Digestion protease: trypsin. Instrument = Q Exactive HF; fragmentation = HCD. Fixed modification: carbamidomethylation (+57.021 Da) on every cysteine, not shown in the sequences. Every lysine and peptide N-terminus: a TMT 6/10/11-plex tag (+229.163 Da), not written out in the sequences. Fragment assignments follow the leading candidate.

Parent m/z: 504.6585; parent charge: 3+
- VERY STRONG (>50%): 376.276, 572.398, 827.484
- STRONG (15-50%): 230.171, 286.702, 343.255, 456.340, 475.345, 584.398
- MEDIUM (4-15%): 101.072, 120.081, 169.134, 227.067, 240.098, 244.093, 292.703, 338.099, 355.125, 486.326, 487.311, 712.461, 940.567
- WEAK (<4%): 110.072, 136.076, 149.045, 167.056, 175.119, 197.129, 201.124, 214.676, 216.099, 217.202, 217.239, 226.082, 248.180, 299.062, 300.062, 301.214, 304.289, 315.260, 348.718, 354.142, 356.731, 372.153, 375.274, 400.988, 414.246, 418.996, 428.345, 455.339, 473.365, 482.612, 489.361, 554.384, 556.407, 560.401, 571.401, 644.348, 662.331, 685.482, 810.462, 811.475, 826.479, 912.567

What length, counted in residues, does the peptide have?
9 residues in total.

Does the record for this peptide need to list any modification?
No.

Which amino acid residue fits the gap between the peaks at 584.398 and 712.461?
The observed gap, 128.063, agrees with the residue mass of glutamine (Q), 128.059.

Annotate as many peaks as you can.
376.28 y1, 475.35 y2, 572.40 y3, 286.70 y3++, 685.48 y4, 343.26 b1, 456.34 b2, 584.40 b3, 712.46 b4, 827.48 b5, 940.57 b6, 554.38 y3-H2O, 810.46 b5-NH3, 315.26 a1, 428.35 a2, 556.41 a3, 169.13 int. PV-CO, 197.13 int. PV, 216.10 int. QD-CO, 244.09 int. QD, 372.15 int. QQD, 101.07 immonium Q, 230.17 whole tag

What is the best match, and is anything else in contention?
IIQQDIPVK
P(correct): 0.99
Close rivals: none found

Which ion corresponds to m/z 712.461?
Peak at m/z 712.461, assigned b4: the first 4 residues (IIQQ), charge 1+.